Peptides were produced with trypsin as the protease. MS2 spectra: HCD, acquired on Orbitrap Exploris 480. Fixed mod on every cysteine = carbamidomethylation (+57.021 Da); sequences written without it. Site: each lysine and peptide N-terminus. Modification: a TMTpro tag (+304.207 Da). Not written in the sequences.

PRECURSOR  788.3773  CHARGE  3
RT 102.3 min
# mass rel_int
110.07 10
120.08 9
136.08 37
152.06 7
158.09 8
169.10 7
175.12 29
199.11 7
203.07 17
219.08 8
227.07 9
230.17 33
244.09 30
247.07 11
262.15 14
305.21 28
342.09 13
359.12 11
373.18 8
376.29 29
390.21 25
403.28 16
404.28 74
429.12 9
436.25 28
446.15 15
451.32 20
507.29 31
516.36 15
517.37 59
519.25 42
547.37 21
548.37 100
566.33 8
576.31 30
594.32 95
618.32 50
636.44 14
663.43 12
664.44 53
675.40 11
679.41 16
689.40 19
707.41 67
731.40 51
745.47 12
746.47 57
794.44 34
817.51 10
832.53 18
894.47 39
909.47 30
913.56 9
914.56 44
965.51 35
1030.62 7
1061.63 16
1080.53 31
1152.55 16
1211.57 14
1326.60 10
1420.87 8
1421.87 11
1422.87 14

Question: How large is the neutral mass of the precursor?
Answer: 2362.110 Da, where the mass equals 3 times (m/z − 1.00728).

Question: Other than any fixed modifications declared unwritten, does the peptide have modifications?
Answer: No, there is none to report.

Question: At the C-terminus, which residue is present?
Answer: R (arginine).

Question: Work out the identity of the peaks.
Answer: imm Y 136.08 | y1-NH3 158.09 | y1 175.12 | internal SD 203.07 | internal DM-CO 219.08 | internal DQ 244.09 | internal DM 247.07 | y2 262.15 | cleaved tag 305.21 | internal DQD 359.12 | y3-NH3 373.18 | y3 390.21 | b1 436.25 | internal SDQD 446.15 | b2 507.29 | y4 519.25 | a3 566.33 | b3-H2O 576.31 | b3 594.32 | y5 618.32 | a4 679.41 | b4-H2O 689.40 | b4 707.41 | y6 731.40 | b5 794.44 | y7 894.47 | b6 909.47 | y8 965.51 | y9 1080.53 | b8 1152.55 | y10 1211.57 | y11 1326.60

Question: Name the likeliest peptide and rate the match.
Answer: MASISDQDMDAYLVEQSR
Conf.: very high

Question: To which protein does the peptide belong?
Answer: Plexin-A3 (PLXNA3, P51805), residues 1798 to 1815.

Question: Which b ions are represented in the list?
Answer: b1, b2, b3, b4, b5, b6 and b8.

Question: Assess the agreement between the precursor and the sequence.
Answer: Theoretical m/z 788.3775; mass error -0.2 ppm.